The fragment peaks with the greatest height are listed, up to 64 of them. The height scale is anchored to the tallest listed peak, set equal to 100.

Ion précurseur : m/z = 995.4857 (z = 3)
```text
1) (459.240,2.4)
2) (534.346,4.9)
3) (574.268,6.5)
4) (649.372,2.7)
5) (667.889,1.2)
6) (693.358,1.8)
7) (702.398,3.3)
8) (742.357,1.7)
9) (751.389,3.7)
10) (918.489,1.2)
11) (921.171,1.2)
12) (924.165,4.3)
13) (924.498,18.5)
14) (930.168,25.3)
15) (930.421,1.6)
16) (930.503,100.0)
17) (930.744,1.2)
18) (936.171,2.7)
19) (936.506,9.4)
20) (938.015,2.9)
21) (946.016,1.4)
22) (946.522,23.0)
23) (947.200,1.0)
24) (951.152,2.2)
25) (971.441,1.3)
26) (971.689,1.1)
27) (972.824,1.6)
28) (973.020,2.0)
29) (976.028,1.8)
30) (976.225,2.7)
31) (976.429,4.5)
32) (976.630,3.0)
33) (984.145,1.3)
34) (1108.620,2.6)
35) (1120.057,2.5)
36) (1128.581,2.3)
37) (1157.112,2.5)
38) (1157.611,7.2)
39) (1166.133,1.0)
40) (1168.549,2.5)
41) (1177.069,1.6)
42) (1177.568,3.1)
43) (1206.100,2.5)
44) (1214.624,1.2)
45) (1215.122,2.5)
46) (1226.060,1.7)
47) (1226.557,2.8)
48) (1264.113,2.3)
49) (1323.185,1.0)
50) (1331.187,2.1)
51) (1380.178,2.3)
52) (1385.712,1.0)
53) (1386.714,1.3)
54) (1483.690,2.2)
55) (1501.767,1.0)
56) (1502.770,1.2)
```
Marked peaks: 534.35 (y3 +SAK[+229.1629]); 649.37 (y4 +D); 667.89 (y8^2); 1501.77 (y9 +S[+79.9663]); 751.39 (y9^2); 1206.10 (y15^2); 459.24 (b2 +[+229.1629]-ND); 574.27 (b3 +D); 1483.69 (b9); 1168.55 (b14^2); 1226.06 (b15^2 +D); 702.40 (y9-98^2); 1157.11 (y15-98^2); 1214.62 (y16-98^2); 1385.71 (b9-98); 693.36 (b9-98^2); 1177.07 (b15-98^2); 1177.57 (b15-98^2 isotope); 1215.12 (y16-98^2 isotope); 1226.56 (b15^2 isotope); 1386.71 (b9-98 isotope); 1502.77 (y9 isotope)
Call: [+229.1629]-NDDS[+79.9663]VK[+229.1629]NGDS[+79.9663]VK[+229.1629]NDDSAK[+229.1629]
Confidence in the match: good
Theoretical neutral mass: 2983.4348 Da
Matched intensity: 18%
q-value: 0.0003
Order not fixed by the main ion series: N1-D2, S4-D9, V11-D14, S16-K18

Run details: organism=Plasmodium falciparum 3D7. Recorded for this sample: strain: 3D7 DiCre PP7-HA:loxP; material: schizonts (saponin-lysed parasite pellet); medium: RPMI 1640 with Albumax II in human erythrocytes; extract: SMOAC phosphopeptide enrichment, basic reversed-phase fractionation; tmt channels: vehicle (DMSO) vs rapamycin-induced PP7 disruption, 5 each; fraction: fraction 4. Peptides were generated by digestion with trypsin. The instrument was Orbitrap Eclipse, and the fragmentation method was CID.